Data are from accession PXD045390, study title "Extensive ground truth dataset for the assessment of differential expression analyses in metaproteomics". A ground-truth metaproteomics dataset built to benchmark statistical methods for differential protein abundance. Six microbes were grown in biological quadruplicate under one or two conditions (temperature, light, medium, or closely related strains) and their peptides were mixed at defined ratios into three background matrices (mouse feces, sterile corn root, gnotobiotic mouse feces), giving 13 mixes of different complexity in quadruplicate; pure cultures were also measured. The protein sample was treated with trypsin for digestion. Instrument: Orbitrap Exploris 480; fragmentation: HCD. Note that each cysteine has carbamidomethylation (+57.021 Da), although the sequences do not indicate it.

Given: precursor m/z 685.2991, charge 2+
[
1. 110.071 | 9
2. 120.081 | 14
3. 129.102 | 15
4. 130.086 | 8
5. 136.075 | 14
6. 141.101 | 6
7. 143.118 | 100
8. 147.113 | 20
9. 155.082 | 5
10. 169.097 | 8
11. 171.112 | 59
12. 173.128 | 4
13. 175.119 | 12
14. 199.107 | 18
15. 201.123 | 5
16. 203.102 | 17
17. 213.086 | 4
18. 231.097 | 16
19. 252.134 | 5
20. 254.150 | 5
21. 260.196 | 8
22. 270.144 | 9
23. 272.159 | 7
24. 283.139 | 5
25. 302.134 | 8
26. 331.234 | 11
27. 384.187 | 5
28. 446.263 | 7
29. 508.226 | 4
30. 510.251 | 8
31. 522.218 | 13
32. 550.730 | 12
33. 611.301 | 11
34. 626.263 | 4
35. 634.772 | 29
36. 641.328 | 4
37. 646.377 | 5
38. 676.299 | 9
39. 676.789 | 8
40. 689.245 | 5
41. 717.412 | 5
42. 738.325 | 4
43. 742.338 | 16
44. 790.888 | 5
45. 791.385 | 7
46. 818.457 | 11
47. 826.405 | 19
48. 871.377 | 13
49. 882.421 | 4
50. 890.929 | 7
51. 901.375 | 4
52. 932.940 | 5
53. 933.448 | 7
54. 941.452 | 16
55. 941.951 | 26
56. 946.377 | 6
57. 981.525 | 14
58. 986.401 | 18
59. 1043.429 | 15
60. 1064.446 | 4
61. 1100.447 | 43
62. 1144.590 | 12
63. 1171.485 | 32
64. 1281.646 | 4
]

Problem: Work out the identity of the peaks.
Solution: y1 at 175.119, y4 at 510.251, y5 at 611.301, y6 at 742.338, y7 at 871.377, y8 at 986.401, y9 at 1100.447, y9²⁺ at 550.730, y10 at 1171.485, y11²⁺ at 634.772, b2 at 199.107, b3 at 270.144, b4 at 384.187, y11-NH3²⁺ at 626.263, b3-H2O at 252.134, a2 at 171.112, parent-NH3²⁺ at 676.789, internal PA-CO at 141.101, internal PA at 169.097, internal PAN at 283.139, imm. F at 120.081

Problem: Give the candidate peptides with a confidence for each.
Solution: {"TPANDEMTGFMR": "99%"}
Looks chimeric with: AVTEAANNHYYTASIDALK, 3+, precursor 684.67. Ions: y1 at 147.113, y2 at 260.196, b3 at 272.159, y3 at 331.234, y4 at 446.263, y6 at 646.377, y7 at 717.412, y8 at 818.457, y9 at 981.525, y10 at 1144.590, y11 at 1281.646